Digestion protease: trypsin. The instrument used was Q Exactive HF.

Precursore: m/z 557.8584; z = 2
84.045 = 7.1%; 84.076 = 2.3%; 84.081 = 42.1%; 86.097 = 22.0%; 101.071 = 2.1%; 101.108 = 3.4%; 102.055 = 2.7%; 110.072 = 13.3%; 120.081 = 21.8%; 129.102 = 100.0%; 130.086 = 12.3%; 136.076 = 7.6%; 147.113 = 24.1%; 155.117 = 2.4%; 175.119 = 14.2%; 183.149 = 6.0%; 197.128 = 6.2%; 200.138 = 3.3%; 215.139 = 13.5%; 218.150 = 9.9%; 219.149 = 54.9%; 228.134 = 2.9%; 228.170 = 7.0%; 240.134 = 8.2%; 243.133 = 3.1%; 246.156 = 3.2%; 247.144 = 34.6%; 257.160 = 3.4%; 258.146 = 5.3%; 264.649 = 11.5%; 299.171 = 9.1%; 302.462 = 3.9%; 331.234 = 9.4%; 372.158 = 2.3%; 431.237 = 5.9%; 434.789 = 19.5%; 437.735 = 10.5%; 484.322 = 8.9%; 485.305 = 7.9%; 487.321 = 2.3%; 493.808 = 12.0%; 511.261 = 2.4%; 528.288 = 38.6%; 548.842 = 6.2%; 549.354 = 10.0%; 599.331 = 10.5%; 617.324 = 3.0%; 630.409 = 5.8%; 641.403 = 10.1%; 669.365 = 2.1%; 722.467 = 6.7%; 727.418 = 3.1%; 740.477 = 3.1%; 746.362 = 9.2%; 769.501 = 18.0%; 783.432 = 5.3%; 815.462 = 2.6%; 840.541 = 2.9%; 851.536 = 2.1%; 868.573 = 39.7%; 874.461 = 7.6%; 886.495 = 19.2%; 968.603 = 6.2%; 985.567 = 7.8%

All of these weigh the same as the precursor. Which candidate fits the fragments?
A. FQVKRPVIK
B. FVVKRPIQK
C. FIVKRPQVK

Chosen: B (FVVKRPIQK).

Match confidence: 0.99
Explained peaks: 84.045 Q-NH3 immonium, 84.081 K-NH3 immonium, 86.097 L/I immonium, 101.071 Q immonium, 101.108 K immonium, 120.081 F immonium, 129.102 y1-H2O, 130.086 y1-NH3, 147.113 y1, 219.149 a2, 228.170 VK internal, 247.144 b2, 257.160 y2-H2O, 258.146 y2-NH3, 434.789 y7++, 484.322 y8++, 485.305 y4, 630.409 b5, 641.403 y5, 769.501 y6, 840.541 b7, 851.536 y7-NH3, 868.573 y7, 968.603 b8